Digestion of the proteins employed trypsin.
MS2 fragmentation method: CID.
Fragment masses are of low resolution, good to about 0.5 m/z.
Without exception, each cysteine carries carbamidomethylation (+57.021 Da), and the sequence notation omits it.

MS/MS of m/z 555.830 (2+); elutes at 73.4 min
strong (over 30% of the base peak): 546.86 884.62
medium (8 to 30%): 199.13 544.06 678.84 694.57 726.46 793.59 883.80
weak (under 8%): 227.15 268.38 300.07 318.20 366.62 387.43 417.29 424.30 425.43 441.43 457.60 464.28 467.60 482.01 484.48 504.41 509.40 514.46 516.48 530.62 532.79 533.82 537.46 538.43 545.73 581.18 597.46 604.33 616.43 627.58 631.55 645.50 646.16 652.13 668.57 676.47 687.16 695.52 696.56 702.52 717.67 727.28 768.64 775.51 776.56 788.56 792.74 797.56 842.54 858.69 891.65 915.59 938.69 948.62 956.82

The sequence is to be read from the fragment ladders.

Converting the precursor at m/z 555.830 (2+) to neutral mass gives 1109.645 Da.

y series, C-terminal end first, starting from the mass of water plus a proton (19.018):
y? 484.48: +465.46 = residues not identified by this step
y? 597.46: +112.98 = L/I
y? 668.57: +71.11 = A
y? 797.56: +128.99 = E
y? 884.62: +87.06 = S
Delta (MH+ - last y): 226.03 = tentatively E + P, or L/I + L/I, order unknown

Series: b; read from: N-terminus; start: a proton (1.007):
b2 227.15: +226.14 = tentatively E + P, or L/I + L/I, order unknown
b? 514.46: +287.31 = tentatively M + R, or T + W, order unknown
b? 627.58: +113.12 = L/I
Difference between MH+ less water and the last b ion: 465.06 = residues not identified by this step

Combined: [226.14]SEAL[465.46]. These steps give only the mass of each gap. Read L as L or I.

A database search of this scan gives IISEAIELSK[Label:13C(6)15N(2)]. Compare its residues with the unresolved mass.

II accounts for the 226.14 gap (calc. 226.168).
ELSK[Label:13C(6)15N(2)] accounts for the 465.46 gap (calc. 465.268).
The whole peptide comes to 1109.642 Da, against 1109.645 measured.

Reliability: confident, 98%
Annotated peaks:
- 227.15: b2
- 484.48: y4
- 514.46: b5
- 546.86: prec-H2O++
- 597.46: y5
- 627.58: b6
- 668.57: y6
- 797.56: y7
- 884.62: y8